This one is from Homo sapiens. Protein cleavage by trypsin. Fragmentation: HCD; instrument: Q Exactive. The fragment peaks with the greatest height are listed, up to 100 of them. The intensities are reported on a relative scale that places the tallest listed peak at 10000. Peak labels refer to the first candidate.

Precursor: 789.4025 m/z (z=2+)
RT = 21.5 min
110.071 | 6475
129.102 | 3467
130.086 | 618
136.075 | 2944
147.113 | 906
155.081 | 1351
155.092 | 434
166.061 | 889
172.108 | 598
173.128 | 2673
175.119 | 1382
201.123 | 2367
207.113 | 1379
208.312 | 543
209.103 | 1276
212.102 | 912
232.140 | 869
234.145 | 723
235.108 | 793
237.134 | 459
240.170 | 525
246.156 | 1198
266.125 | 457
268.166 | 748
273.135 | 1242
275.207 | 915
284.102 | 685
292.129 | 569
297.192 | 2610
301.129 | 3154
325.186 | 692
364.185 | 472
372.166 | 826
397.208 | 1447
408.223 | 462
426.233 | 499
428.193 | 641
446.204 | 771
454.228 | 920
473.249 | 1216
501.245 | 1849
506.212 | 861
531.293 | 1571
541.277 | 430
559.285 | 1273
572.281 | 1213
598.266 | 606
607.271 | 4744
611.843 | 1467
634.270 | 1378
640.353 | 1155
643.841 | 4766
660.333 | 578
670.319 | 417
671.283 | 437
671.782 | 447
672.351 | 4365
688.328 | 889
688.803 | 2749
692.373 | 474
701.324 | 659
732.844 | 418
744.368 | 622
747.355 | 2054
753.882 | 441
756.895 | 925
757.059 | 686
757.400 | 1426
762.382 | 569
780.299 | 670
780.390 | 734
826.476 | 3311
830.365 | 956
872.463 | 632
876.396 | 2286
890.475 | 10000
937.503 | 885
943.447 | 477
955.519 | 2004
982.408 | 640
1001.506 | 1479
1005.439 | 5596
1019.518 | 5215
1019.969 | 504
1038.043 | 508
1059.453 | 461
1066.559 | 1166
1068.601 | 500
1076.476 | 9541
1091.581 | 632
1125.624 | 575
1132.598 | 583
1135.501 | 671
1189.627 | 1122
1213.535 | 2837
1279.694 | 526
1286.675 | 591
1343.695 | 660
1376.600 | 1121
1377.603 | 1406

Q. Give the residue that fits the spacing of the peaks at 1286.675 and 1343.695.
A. The spacing of 57.020 matches glycine (G), whose residue mass is 57.021.

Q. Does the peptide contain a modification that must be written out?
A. Yes; oxidation on M12.

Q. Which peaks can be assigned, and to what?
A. 147.113 [y1+ +K], 275.207 [y2+ +K], 692.373 [y6+], 890.475 [y8+ +PT], 1019.518 [y9+ +E], 1132.598 [y10+ +I], 1189.627 [y11+ +G], 1286.675 [y12+ +P], 643.841 [y12++], 1343.695 [y13+ +G], 672.351 [y13++], 753.882 [y14++ +Y], 235.108 [b2+ +AY], 292.129 [b3+ +G], 446.204 [b5+ +PG], 559.285 [b6+ +I], 688.328 [b7+ +E], 943.447 [b10+ +PTG], 129.102 [y1-H2O+], 130.086 [y1-NH3+], 826.476 [y8-CH4SO+], 872.463 [y8-H2O+], 955.519 [y9-CH4SO+], 1001.506 [y9-H2O+], 1068.601 [y10-CH4SO+], 1125.624 [y11-CH4SO+], 611.843 [y12-CH4SO++], 1279.694 [y13-CH4SO+], 640.353 [y13-CH4SO++], 428.193 [b5-H2O+], 541.277 [b6-H2O+], 670.319 [b7-H2O+], 207.113 [a2+], 531.293 [a6+], 660.333 [a7+], 757.400 [prec-CH4SO++], 780.390 [prec-H2O++], 212.102 [int. GPG], 268.166 [int. PGI], 325.186 [int. GPGI], 397.208 [int. PGIE], 136.075 [imm(Y)]

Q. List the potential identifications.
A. {"AYGPGIEPTGNM[+15.9949]VKK": 0.99}
Probably mixed in: TVYHAEEIQC[+57.0215]NGR, charge 2, m/z 788.86; its peaks: 175.119 [y1+], 201.123 [b2+], 232.140 [y2+], 364.185 [b3+], 501.245 [b4+], 506.212 [y4+], 572.281 [b5+], 634.270 [y5+], 701.324 [b6+], 747.355 [y6+], 830.365 [b7+], 876.396 [y7+], 1005.439 [y8+], 1076.476 [y9+], 1213.535 [y10+], 1376.600 [y11+]